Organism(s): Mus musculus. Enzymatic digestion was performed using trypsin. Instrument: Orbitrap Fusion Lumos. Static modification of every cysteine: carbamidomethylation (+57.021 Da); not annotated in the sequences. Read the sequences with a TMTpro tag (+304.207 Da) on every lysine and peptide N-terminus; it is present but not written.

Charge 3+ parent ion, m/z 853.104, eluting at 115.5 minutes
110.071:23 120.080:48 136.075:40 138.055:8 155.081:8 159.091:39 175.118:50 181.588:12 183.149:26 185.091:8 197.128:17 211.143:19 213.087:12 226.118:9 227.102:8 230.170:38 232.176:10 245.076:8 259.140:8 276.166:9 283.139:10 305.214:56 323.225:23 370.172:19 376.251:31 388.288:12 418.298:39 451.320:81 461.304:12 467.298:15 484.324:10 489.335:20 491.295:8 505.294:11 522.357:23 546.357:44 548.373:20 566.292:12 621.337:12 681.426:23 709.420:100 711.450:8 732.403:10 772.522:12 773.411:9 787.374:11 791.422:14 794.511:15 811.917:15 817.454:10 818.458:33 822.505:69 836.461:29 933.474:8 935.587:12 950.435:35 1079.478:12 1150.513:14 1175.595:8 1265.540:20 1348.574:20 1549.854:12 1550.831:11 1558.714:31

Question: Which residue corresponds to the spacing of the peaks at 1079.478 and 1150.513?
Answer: A gap of 71.035 fits alanine (A), residue mass 71.037.

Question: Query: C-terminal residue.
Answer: It is arginine (R).

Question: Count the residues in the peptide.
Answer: A total of 19 residues.

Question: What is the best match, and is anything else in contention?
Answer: AIGYLIPLM(+15.99)DAEYANYYTR, probability 99%

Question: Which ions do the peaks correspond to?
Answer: Imm-Y at 136.075, y1 at 175.118, y2-NH3 at 259.140, y2 at 276.166, cleaved tag at 305.214, b1 at 376.251, b2 at 489.335, b3 at 546.357, a4 at 681.426, b4 at 709.420, y6 at 787.374, a5 at 794.511, b5 at 822.505, b6 at 935.587, y7 at 950.435, y8 at 1079.478, y9 at 1150.513, y10 at 1265.540, y11-CH4SO at 1348.574, y13-CH4SO at 1558.714

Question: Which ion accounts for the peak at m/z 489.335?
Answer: mz=489.335; ion=b2; description=the first 2 residues (AI), charge 1+